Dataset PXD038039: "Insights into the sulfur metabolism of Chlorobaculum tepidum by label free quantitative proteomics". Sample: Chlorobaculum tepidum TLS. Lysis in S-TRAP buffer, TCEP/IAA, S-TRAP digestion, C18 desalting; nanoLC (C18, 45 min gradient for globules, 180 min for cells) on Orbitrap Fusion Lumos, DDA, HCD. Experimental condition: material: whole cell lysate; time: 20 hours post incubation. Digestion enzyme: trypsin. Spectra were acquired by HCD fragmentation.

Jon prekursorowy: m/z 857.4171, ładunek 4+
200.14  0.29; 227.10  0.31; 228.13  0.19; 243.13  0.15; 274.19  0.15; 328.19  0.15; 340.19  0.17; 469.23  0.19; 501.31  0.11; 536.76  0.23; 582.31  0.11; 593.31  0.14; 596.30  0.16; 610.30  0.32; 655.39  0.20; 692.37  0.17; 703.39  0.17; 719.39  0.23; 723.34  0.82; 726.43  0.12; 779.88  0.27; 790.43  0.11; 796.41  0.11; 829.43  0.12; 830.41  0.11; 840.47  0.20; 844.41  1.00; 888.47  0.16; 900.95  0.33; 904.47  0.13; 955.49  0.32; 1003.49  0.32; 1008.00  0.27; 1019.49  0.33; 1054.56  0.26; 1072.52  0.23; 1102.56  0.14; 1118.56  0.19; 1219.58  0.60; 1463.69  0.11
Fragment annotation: y2 = 274.19 | y4 = 501.31 | y6 = 719.39 | y7 = 790.43 | y8 = 904.47 | y9 = 1019.49 | y10 = 1118.56 | b2 = 228.13 | b5 = 593.31 | b6 = 692.37 | b7 = 829.43 | b9 = 1072.52 | b9++ = 536.76 | b10 = 1219.58 | b10++ = 610.30 | b12++ = 723.34 | b13++ = 779.88 | b14++ = 844.41 | b15++ = 900.95 | b17++ = 1008.00 | y6-CH4SO = 655.39 | y7-CH4SO = 726.43 | y8-CH4SO = 840.47 | y9-CH4SO = 955.49 | y10-CH4SO = 1054.56 | y13-CH4SO = 1463.69 | a2 = 200.14 | internal-PE = 227.10 | internal-EI = 243.13 | internal-LVD = 328.19 | internal-PEI = 340.19 | internal-PEIE = 469.23 | internal-PEIEL = 582.31
Best candidate: NIVHEVHQDFPEIELVDMYVDNAAM[+15.9949]QVVR
Confidence: 95%
Could also be: -
Elemental formula: C150H232N40O48S2; From protein: 3-isopropylmalate dehydrogenase (leuB, P59028); Residues: 200-228; Species: Chlorobaculum tepidum